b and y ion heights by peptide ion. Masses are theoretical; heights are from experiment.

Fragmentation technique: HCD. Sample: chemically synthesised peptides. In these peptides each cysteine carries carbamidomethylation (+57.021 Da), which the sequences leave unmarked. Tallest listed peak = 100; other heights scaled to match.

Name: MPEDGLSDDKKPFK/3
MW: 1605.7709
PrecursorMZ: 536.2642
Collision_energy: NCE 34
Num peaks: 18
147.11 48 y1
294.18 18 y2
324.22 19 y5²⁺
381.73 36 y6²⁺
391.23 100 y3
482.76 11 y8²⁺
519.33 30 y4
567.81 32 y10²⁺
625.32 51 y11²⁺
647.42 24 y5
689.85 48 y12²⁺
738.37 81 y13²⁺
762.45 25 y6
877.48 18 y7
964.51 52 y8
1134.62 7 y10
1249.64 10 y11
1378.68 7 y12

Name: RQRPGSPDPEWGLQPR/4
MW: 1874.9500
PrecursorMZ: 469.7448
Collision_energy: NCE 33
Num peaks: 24
136.59 1 y2²⁺
175.12 5 y1
257.16 1 y4²⁺
272.17 11 y2
331.17 1 b9³⁺
341.69 3 b6²⁺
378.71 2 y6²⁺
400.23 9 y3
436.21 1 b11³⁺
441.27 1 b3
447.73 100 b8²⁺
455.22 1 b12³⁺
491.76 1 y8²⁺
496.26 18 b9²⁺
513.31 9 y4
560.78 46 b10²⁺
570.34 37 y5
653.82 2 b11²⁺
682.33 9 b12²⁺
718.35 3 y13²⁺
738.87 1 b13²⁺
756.42 17 y6
885.46 1 y7
894.45 1 b8

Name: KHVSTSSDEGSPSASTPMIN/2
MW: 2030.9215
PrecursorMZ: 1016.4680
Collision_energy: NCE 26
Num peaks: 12
133.06 11 y1
246.14 23 y2
474.24 100 y4
685.81 7 b14²⁺
779.85 19 b16²⁺
828.38 11 b17²⁺
893.90 67 b18²⁺
917.44 25 y9
950.44 65 b19²⁺
1115.50 30 b11
1457.65 8 b15
1558.70 13 b16

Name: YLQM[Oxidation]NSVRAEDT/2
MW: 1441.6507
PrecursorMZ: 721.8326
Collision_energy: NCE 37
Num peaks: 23
120.07 37 y1
235.09 31 y2
277.15 59 b2
364.14 1 y3
389.19 6 y7²⁺
405.21 36 b3
435.17 1 y4
504.75 1 b8²⁺
552.25 6 b4
583.76 1 y10²⁺
591.27 68 y5
640.30 5 y11²⁺
690.34 42 y6
753.32 1 b6
777.37 55 y7
852.39 2 b7
891.42 100 y8
1008.49 3 b8
1038.45 35 y9
1079.53 1 b9
1166.51 18 y10
1208.57 1 b10
1279.59 3 y11

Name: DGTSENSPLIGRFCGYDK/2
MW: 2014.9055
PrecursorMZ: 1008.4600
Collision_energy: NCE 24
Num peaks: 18
147.11 4 y1
262.14 8 y2
482.22 8 y4
604.22 4 b6
663.34 5 y11²⁺
691.25 5 b7
763.87 10 y13²⁺
828.40 4 y14²⁺
871.91 7 y15²⁺
901.39 5 b9
922.44 9 y16²⁺
935.41 13 b17²⁺
950.95 100 y17²⁺
1002.45 25 y8
1014.47 9 b10
1325.67 17 y11
1412.70 8 y12
1534.70 5 b14

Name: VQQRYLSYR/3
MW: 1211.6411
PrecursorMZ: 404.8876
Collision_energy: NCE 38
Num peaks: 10
175.12 100 y1
228.13 6 b2
338.18 18 y2
425.21 81 y3
429.24 11 y6²⁺
493.26 45 y7²⁺
512.29 5 b4
538.30 48 y4
557.29 61 y8²⁺
701.36 58 y5

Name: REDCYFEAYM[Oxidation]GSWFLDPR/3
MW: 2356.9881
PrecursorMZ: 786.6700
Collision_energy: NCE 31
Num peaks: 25
175.12 9 y1
272.17 100 y2
387.20 2 y3
401.18 4 b3
436.17 1 b6²⁺
500.28 2 y4
500.70 3 b7²⁺
536.21 3 b8²⁺
561.21 5 b4
617.75 1 b9²⁺
647.35 7 y5
691.26 1 b10²⁺
724.27 11 b5
833.43 8 y6
871.34 8 b6
920.46 4 y7
977.48 13 y8
1000.38 18 b7
1071.42 21 b8
1124.52 4 y9
1234.48 8 b9
1287.58 2 y10
1358.62 1 y11
1381.52 1 b10
1525.57 2 b12

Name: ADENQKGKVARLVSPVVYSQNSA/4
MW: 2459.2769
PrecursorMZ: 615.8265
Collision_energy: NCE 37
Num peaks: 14
177.09 33 y2
187.07 23 b2
316.11 6 b3
430.16 5 b4
499.61 14 b14³⁺
531.96 14 b15³⁺
655.86 9 b12²⁺
705.40 18 b13²⁺
745.90 8 y14²⁺
748.91 42 b14²⁺
797.44 18 b15²⁺
846.97 100 b16²⁺
887.99 6 y17²⁺
896.51 57 b17²⁺

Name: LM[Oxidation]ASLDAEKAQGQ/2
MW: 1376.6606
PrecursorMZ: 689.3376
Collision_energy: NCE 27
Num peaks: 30
147.08 16 y1
204.10 32 y2
261.13 100 b2
332.16 54 y3
332.16 54 b3
403.19 7 y4
419.20 27 b4
488.24 1 b9²⁺
523.76 3 y10²⁺
523.76 3 b10²⁺
531.29 24 y5
532.28 18 b5
559.28 2 y11²⁺
587.79 10 b11²⁺
616.30 3 b12²⁺
632.80 12 y12²⁺
647.31 13 b6
660.33 20 y6
718.34 4 b7
731.37 30 y7
846.40 65 y8
847.39 20 b8
959.48 32 y9
975.48 3 b9
1046.51 51 y10
1046.52 51 b10
1117.55 93 y11
1174.58 18 b11
1231.60 7 b12
1264.58 2 y12

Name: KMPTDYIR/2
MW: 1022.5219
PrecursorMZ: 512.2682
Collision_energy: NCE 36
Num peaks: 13
175.12 19 y1
260.14 6 b2
288.20 2 y2
357.20 1 b3
382.70 16 y6²⁺
448.22 1 y7²⁺
451.27 30 y3
566.29 12 y4
573.27 1 b5
667.34 21 y5
764.39 100 y6
849.42 1 b7
895.43 13 y7

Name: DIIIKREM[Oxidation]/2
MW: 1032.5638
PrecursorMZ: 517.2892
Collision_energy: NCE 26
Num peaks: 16
166.05 4 y1
229.12 45 b2
290.15 1 y4²⁺
295.10 2 y2
342.20 39 b3
346.69 12 y5²⁺
403.23 100 y6²⁺
434.77 3 b7²⁺
451.20 19 y3
455.29 6 b4
459.78 34 y7²⁺
579.29 49 y4
692.38 70 y5
739.48 3 b6
805.46 40 y6
868.53 3 b7

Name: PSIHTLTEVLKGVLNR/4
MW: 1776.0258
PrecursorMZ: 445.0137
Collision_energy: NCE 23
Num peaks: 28
218.12 8 b4²⁺
268.64 20 b5²⁺
325.19 24 b6²⁺
343.72 12 y6²⁺
375.71 5 b7²⁺
376.90 6 y10³⁺
402.25 15 y3
407.24 9 b11³⁺
435.24 13 b4
440.23 21 b8²⁺
448.27 12 y12³⁺
449.80 15 y8²⁺
489.77 13 b9²⁺
493.96 8 y13³⁺
501.31 4 y4
514.32 22 y9²⁺
531.65 6 y14³⁺
536.28 8 b5
546.31 6 b10²⁺
558.34 45 y5
560.66 49 y15³⁺
564.84 100 y10²⁺
610.36 4 b11²⁺
621.38 25 y11²⁺
671.91 9 y12²⁺
686.43 4 y6
879.46 5 b8
978.53 8 b9

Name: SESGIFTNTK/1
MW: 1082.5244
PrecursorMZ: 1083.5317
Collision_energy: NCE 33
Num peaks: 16
147.11 7 y1
217.08 15 b2
248.16 25 y2
304.11 8 b3
361.14 39 b4
362.20 58 y3
463.25 89 y4
474.22 26 b5
610.32 100 y5
621.29 10 b6
722.34 9 b7
723.40 10 y6
780.43 14 y7
836.38 4 b8
867.46 29 y8
937.43 7 b9